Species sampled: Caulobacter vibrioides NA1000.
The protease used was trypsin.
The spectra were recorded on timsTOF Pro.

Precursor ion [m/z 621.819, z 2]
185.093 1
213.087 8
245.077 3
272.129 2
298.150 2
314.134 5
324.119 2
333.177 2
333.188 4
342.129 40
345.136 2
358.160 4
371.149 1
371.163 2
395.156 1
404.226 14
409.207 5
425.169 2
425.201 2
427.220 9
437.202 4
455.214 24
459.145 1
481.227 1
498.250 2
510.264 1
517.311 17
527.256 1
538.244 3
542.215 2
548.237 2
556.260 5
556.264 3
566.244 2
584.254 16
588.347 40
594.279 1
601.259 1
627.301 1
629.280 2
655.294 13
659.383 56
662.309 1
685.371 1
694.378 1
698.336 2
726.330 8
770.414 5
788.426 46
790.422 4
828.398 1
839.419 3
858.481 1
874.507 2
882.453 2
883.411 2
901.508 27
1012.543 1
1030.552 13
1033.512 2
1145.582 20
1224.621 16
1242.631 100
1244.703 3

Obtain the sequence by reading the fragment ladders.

The precursor ion (m/z 621.819, charge 2+) has a neutral mass of 1241.623 Da.

y ladder, read from the C-terminal end, beginning with water plus a proton (19.018):
y ion 333.188: +314.170 = maybe K + W; order not shown
y ion 404.226: +71.038 = A
y ion 517.311: +113.085 = L/I
y ion 588.347: +71.036 = A
y ion 659.383: +71.036 = A
y ion 788.426: +129.043 = E
y ion 901.508: +113.082 = L/I
y ion 1030.552: +129.044 = E
y ion 1145.582: +115.030 = D
Last y -> MH+ (whole peptide): 97.05 = P

b series, read from the N-terminus, beginning at a proton (1.007):
b2 213.087: +212.080 = maybe D + P; order not shown
b3 342.129: +129.042 = E
b4 455.214: +113.085 = L/I
b5 584.254: +129.040 = E
b6 655.294: +71.040 = A
b7 726.330: +71.036 = A
b8 839.419: +113.089 = L/I

Result: PDELEAALA[314.170 Da], incomplete where a mass is shown. L stands for leucine or isoleucine, which have the same mass.

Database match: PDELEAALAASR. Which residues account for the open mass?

314.170: ASR, 314.170 by calculation
Peptide mass: 1241.625 Da (calculated).

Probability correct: 0.99
Peak labels: a2 185.093 | b2 213.087 | internal-DE 245.077 | a3 314.134 | b3-H2O 324.119 | y3 333.188 | b3 342.129 | internal-DEL 358.160 | y4 404.226 | a4 427.220 | b4-H2O 437.202 | b4 455.214 | y5 517.311 | a5 556.260 | b5-H2O 566.244 | b5 584.254 | y6 588.347 | a6 627.301 | b6 655.294 | y7 659.383 | a7 698.336 | b7 726.330 | y8-H2O 770.414 | y8 788.426 | b8 839.419 | y9 901.508 | y10-H2O 1012.543 | y10 1030.552 | y11 1145.582 | prec 1242.631